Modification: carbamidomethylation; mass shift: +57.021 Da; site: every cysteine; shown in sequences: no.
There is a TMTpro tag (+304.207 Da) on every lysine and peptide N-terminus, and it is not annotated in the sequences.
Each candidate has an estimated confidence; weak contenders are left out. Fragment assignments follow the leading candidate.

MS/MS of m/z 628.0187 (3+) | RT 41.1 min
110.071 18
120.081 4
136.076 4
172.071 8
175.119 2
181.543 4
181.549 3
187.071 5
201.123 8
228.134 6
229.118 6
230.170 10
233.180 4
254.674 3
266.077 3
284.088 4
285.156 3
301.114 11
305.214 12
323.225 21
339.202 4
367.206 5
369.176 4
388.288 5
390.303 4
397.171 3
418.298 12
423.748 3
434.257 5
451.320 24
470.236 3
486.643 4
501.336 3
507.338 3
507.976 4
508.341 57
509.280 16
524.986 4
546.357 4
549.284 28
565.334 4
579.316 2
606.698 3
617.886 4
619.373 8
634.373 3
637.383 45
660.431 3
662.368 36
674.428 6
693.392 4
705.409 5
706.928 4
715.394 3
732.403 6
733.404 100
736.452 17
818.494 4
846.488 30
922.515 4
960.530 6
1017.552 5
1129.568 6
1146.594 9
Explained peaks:
mz,ion
451.320,y1 +K
508.341,y2 +G
254.674,y2^2+
637.383,y3 +E
736.452,y4 +V
922.515,y6 +GE
434.257,b1 +E
549.284,b2 +D
662.368,b3 +I
733.404,b4 +A
846.488,b5 +I
960.530,b6 +N
1017.552,b7 +G
1146.594,b8 +E
619.373,y3-18
715.394,b4-18
1129.568,b8-17
634.373,a3
705.409,a4
818.494,a5
172.071,internal-NG
187.071,internal-GE
201.123,internal-DI-28
228.134,internal-IN
229.118,internal-DI
285.156,internal-ING
301.114,internal-NGE
305.214,cleaved tag
Candidates, best first:
  EDIAINGEVEGK (confidence 0.99)
Mods: only the fixed ones
Molecular formula: C69[13C]14H138N16[15N]4O28
Explained intensity: 70%
Cleavages seen: 11 of 11
Protein: Neurofilament medium polypeptide (Nefm, P08553)
Residues: 730-741
Protein's organism: Mus musculus
Precursor neutral mass: 1881.034 Da
Stretches of unproven order: none

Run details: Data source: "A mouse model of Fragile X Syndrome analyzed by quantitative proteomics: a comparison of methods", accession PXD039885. The sample was taken from Mus musculus. Recorded for this sample: material: cerebellum; tmt mix: wild type and Fmr1 knockout. The protease used was trypsin. Peptides were fragmented with HCD and the spectra were recorded on Orbitrap Eclipse.